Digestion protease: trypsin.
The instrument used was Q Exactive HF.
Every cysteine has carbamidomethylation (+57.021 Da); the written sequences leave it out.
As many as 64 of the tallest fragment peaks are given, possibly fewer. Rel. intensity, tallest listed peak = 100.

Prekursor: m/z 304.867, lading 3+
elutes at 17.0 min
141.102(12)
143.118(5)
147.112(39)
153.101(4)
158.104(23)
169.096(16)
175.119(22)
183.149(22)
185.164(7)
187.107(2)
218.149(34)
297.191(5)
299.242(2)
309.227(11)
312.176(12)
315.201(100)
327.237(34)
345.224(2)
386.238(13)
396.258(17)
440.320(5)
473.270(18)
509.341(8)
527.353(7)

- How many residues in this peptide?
  9 amino acid residues.

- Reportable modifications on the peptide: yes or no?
  None.

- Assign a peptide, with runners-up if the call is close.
  KVVISAPAK 0.99

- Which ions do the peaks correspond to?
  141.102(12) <internal AP-CO>
143.118(5) <?>
147.112(39) <y1>
153.101(4) <?>
158.104(23) <y3²⁺>
169.096(16) <internal AP>
175.119(22) <?>
183.149(22) <?>
185.164(7) <?>
187.107(2) <?>
218.149(34) <y2>
297.191(5) <y3-H2O>
299.242(2) <a3>
309.227(11) <b3-H2O>
312.176(12) <?>
315.201(100) <y3>
327.237(34) <b3>
345.224(2) <?>
386.238(13) <y4>
396.258(17) <?>
440.320(5) <b4>
473.270(18) <y5>
509.341(8) <b5-H2O>
527.353(7) <b5>